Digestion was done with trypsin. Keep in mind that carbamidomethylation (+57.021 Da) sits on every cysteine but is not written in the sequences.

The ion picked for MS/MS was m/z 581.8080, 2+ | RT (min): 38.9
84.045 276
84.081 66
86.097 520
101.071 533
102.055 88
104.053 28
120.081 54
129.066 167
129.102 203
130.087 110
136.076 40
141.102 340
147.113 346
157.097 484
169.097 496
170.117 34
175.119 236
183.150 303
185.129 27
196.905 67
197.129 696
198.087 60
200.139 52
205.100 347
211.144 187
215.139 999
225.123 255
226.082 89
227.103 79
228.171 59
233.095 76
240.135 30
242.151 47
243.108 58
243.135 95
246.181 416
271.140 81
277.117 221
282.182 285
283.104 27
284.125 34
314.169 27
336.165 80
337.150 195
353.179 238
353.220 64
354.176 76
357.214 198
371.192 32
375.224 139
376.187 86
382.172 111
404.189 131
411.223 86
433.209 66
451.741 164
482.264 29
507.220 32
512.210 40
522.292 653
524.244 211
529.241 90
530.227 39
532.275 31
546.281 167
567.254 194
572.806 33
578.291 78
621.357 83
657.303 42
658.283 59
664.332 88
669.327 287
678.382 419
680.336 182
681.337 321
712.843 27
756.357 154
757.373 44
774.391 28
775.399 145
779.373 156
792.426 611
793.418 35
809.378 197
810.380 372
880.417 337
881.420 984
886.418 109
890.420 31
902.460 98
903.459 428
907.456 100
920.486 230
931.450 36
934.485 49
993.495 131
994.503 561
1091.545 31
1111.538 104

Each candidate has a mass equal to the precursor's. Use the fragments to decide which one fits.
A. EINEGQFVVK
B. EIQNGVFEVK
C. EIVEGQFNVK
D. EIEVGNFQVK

Final answer: B, EIQNGVFEVK. Series b and y, matched ions: 4 for A, 10 for B, 4 for C and 4 for D.

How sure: confident
Ion assignments:
- a2, 215.139
- y4, 522.292
- y7, 792.426
- imm(Q), 101.071
- imm(L/I), 86.097
- y8-NH3, 903.459
- y6, 678.382
- y2, 246.181
- y1, 147.113
- imm(E-H2O), 84.045
- b2-H2O, 225.123
- b3-H2O, 353.179
- y8, 920.486
- b5-H2O, 524.244
- y1-H2O, 129.102
- y3-H2O, 357.214
- y8-H2O(2+), 451.741
- y7-NH3, 775.399
- y3, 375.224
- y1-NH3, 130.087
- b2, 243.135
- a1, 102.055
- int. VFE, 376.187
- y5, 621.357
- int. NGV, 271.140
- int. GVFE, 433.209
- imm(K-NH3), 84.081
- y2-H2O, 228.171
- imm(F), 120.081
- precursor-H2O(2+), 572.806
- b3, 371.192